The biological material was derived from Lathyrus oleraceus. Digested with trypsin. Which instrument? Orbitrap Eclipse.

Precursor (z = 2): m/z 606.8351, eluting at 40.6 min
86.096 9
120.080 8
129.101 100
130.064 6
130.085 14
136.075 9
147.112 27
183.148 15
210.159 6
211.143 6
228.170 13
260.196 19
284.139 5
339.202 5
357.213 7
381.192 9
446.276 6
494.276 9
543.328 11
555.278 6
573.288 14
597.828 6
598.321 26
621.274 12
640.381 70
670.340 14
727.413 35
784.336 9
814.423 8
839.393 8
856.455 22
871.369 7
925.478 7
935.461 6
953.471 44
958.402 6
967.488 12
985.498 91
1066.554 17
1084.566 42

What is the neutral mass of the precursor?
(m/z − 1.00728) × 2 = 1211.656 Da.

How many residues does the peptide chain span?
Number of residues: 10.

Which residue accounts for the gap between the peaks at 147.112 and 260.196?
The residue matching the gap of 113.084 is leucine or isoleucine (L/I), residue mass 113.084.

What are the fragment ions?
147.112 y1
260.196 y2
446.276 y3
543.328 y4
640.381 y5
727.413 y6
856.455 y7
985.498 y8
1084.566 y9
228.170 b2
357.213 b3
573.288 b5
670.340 b6
953.471 b8
1066.554 b9
129.101 y1-H2O
130.085 y1-NH3
967.488 y8-H2O
210.159 b2-H2O
211.143 b2-NH3
339.202 b3-H2O
555.278 b5-H2O
935.461 b8-H2O
925.478 a8
597.828 p-H2O^2
598.321 p-NH3^2
284.139 internal PW
381.192 internal PPW
494.276 internal PPWI
86.096 L/I immonium

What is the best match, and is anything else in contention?
KVEESPPWIK (confidence 99%)

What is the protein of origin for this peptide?
Tyrosine/serine/threonine protein phosphatase (KIW84_041507, A0A9D4XCS0, Pisum sativum), residues 127 to 136.

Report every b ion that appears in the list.
b2, b3, b5, b6, b8 and b9.

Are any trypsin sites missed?
Cleavage did not occur after K1; the total is 1.

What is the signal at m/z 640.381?
For m/z 640.381, the assignment is y5: the last 5 residues (PPWIK), charge 1+.